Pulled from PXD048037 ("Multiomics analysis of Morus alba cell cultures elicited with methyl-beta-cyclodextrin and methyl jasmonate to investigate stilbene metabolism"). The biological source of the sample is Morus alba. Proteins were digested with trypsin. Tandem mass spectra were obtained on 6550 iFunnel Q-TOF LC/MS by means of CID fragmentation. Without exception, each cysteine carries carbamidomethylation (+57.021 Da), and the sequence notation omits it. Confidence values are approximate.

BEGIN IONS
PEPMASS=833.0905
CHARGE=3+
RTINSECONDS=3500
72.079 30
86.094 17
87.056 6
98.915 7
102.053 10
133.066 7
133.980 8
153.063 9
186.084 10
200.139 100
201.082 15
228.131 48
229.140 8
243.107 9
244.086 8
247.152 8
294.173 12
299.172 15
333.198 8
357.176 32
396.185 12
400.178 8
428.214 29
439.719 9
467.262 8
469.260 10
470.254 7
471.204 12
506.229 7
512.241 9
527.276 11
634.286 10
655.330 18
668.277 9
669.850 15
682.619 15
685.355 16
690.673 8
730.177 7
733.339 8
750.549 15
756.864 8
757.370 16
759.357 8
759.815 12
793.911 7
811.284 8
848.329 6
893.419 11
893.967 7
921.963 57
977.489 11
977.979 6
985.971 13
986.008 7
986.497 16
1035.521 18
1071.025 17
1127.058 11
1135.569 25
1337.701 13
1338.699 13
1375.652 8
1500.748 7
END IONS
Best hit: NIEAVQGADVYPASQQMLIHQGK
How sure: 90%
PTMs: none
Monoisotopic mass: 2496.2431 Da
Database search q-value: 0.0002
Source protein: Ubiquitin receptor RAD23 (L484_008644, W9SB85)
Protein positions: 29-51
Neutral mass: 2496.250 Da
Assigned peaks:
ion	m/z
imm V	72.079
imm L/I	86.094
a1	87.056
imm E	102.053
a2	200.139
b2	228.131
AVQ internal	299.172
b3	357.176
b4	428.214
y4	469.260
PASQQ internal	512.241
b5	527.276
b6	655.330
y17++	921.963
y18-NH3++	977.489
y18++	986.008
y19++	1035.521
y20++	1071.025
y21-NH3++	1127.058
y21++	1135.569
y12	1337.701
y12 isotope	1338.699
y13	1500.748